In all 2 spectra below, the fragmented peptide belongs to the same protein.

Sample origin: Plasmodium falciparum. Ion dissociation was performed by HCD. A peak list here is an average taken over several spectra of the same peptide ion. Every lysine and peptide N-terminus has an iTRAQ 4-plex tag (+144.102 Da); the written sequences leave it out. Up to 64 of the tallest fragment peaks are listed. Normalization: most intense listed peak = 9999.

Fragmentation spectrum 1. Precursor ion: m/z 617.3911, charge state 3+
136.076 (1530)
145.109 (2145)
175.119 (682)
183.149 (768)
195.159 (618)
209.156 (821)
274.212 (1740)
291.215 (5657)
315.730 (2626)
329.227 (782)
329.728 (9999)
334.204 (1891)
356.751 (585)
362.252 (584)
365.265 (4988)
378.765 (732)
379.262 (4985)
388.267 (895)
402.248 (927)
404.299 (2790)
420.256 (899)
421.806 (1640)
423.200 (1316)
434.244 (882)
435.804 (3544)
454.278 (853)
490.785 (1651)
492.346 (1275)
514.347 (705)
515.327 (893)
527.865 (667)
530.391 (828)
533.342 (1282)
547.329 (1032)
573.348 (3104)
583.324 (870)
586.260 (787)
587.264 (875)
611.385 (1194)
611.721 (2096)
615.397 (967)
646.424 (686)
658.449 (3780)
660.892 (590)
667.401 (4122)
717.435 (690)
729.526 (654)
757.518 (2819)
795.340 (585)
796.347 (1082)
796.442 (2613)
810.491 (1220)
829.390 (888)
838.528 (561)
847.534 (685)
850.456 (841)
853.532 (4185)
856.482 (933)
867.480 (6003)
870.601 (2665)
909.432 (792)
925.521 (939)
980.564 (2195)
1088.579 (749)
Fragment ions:
Y immonium 136.076
whole tag 145.109
y1+ 175.119
b1++ 209.156
b3++ 329.728
y4++ 334.204
b4++ 379.262
y6++ 434.244
b5++ 435.804
y7++ 490.785
b6++ 492.346
b7++ 527.865
b2+ 530.391
y8++ 547.329
precursor-H2O+++ 611.385
precursor-NH3+++ 611.721
b3+ 658.449
y10++ 660.892
y4+ 667.401
y11++ 717.435
a4+ 729.526
b4+ 757.518
y5+ 796.442
b11++ 838.528
y6-NH3+ 850.456
y6+ 867.480
b5+ 870.601
y7+ 980.564
Rank 1: KLQVLIAEGYKR
Reliability: near certain, 99%

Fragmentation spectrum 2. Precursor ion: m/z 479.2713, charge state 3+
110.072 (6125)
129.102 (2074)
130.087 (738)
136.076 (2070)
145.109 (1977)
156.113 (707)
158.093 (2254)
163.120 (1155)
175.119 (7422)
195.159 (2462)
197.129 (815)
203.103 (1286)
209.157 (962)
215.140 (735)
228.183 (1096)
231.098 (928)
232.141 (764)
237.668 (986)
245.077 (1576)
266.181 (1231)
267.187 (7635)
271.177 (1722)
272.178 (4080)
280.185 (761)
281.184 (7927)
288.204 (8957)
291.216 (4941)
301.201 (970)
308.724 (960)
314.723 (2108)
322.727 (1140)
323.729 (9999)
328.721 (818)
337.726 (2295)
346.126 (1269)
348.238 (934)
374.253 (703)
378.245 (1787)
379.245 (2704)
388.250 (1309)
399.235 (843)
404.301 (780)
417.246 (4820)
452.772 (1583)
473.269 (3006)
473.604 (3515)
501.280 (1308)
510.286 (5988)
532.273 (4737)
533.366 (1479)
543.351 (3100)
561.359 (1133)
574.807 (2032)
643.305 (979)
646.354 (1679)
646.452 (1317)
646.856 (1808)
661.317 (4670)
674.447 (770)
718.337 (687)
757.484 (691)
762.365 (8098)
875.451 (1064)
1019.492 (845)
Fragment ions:
whole tag 145.109
y1-NH3+ 158.093
y1+ 175.119
int IT-H2O 197.129
int TE-CO 203.103
b1++ 209.157
int IT 215.140
int TE 231.098
b2++ 237.668
int ED 245.077
y2-NH3+ 271.177
b3-H2O++ 272.178
b3++ 281.184
y2+ 288.204
b4-H2O++ 328.721
b4++ 337.726
int TED 346.126
b5-H2O++ 379.245
b5++ 388.250
y3-H2O+ 399.235
y3+ 417.246
b6++ 452.772
precursor-H2O+++ 473.269
precursor-H2O+++ iso1 473.604
b7-H2O++ 501.280
b7++ 510.286
y4+ 532.273
a3+ 533.366
b3-H2O+ 543.351
b3+ 561.359
b8++ 574.807
y5-H2O+ 643.305
a4+ 646.452
y5+ 661.317
b4+ 674.447
b5-H2O+ 757.484
y6+ 762.365
y7+ 875.451
Rank 1: KGSITEDELR
Reliability: near certain, 99%

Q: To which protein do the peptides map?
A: Surface protein P113 (P113, Q8ILP3).

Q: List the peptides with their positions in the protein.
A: KGSITEDELR (502-511), KLQVLIAEGYKR (618-629).

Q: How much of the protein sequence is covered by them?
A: covered=22; length=969 residues; coverage=2%